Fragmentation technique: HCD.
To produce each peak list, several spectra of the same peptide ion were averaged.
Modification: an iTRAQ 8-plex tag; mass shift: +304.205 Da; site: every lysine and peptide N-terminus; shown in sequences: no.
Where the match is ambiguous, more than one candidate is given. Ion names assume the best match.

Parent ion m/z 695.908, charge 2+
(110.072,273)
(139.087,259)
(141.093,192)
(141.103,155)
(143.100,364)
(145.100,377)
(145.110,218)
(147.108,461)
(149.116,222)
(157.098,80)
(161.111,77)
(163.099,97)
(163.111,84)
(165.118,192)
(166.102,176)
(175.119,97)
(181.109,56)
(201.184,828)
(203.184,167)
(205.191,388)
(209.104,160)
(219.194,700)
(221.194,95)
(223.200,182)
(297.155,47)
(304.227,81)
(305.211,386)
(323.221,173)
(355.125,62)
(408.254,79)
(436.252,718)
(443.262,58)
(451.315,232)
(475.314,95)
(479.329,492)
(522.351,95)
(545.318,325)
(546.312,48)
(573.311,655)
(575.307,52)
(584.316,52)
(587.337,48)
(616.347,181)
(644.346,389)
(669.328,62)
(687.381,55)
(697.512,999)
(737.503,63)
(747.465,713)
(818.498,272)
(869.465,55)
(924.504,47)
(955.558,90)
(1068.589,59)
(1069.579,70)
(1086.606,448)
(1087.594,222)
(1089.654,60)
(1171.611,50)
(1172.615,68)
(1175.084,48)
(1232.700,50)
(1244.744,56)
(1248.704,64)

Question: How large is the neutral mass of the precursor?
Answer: The m/z less the proton mass (1.00728), all multiplied by 2, is 1389.801 Da.

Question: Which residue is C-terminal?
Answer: Lysine, written K.

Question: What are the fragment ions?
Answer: y1 = 451.315; y2 = 522.351; y4 = 747.465; y5 = 818.498; y6 = 955.558; b1 = 436.252; b2 = 573.311; b3 = 644.346; b5 = 869.465; a1 = 408.254; a2 = 545.318; a3 = 616.347; internal APQ = 297.155; Imm-H = 110.072; whole tag = 305.211; a2 13C = 546.312

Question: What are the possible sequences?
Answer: MHAPQAK
Reliability: 99%
Close rivals: none found

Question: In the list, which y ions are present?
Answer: y1, y2, y4, y5 and y6.